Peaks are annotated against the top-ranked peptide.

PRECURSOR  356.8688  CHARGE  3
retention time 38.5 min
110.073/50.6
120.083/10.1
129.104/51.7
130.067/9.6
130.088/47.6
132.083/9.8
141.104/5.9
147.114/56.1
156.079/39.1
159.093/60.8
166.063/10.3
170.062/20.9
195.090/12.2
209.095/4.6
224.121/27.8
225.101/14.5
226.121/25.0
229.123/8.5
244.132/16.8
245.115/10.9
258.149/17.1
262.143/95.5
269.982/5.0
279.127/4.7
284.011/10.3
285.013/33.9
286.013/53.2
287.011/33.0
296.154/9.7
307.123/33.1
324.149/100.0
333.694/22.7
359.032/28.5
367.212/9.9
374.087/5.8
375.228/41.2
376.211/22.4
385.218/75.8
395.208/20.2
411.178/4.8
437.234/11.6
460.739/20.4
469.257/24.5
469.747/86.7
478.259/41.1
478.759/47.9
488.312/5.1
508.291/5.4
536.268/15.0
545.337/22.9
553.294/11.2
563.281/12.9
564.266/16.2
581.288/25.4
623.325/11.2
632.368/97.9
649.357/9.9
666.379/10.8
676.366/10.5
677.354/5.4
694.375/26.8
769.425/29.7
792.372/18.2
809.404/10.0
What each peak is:
| m/z | ion |
|---|---|
| 110.073 | imm(H) |
| 129.104 | y(1)-H2O |
| 130.088 | y(1)-NH3 |
| 147.114 | y(1) |
| 159.093 | imm(W) |
| 225.101 | internal-HS |
| 229.123 | internal-ID |
| 244.132 | y(2)-H2O |
| 245.115 | y(2)-NH3 |
| 258.149 | internal-SGL |
| 262.143 | y(2) |
| 296.154 | internal-WH-CO |
| 324.149 | internal-WH |
| 375.228 | y(3) |
| 376.211 | y(7)-H2O++ |
| 385.218 | y(7)++ |
| 395.208 | internal-HSGL |
| 437.234 | b(3) |
| 469.257 | y(8)-H2O++ |
| 469.747 | y(8)-NH3++ |
| 478.259 | y(8)++ |
| 478.759 | y(8)++ 13C |
| 488.312 | y(4) |
| 545.337 | y(5) |
| 553.294 | a(5) |
| 563.281 | b(5)-H2O |
| 581.288 | b(5) |
| 632.368 | y(6) |
| 666.379 | a(6) |
| 676.366 | b(6)-H2O |
| 694.375 | b(6) |
| 769.425 | y(7) |
Leading candidate: LWHSGLIDK
Confidence: 99%
Mods: none
Formula: C50H77N13O13
Calculated monoisotopic mass: 1067.5764 Da
Precursor mass error: +7.7 ppm
Cleavages seen: 8 of 8
Protein match: Torsin-1B (TOR1B, O14657)
Organism: Homo sapiens
Measured neutral mass: 1067.585 Da
Order not shown by the fragments: none

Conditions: The sample was prepared from Homo sapiens. Method used for fragmentation: HCD.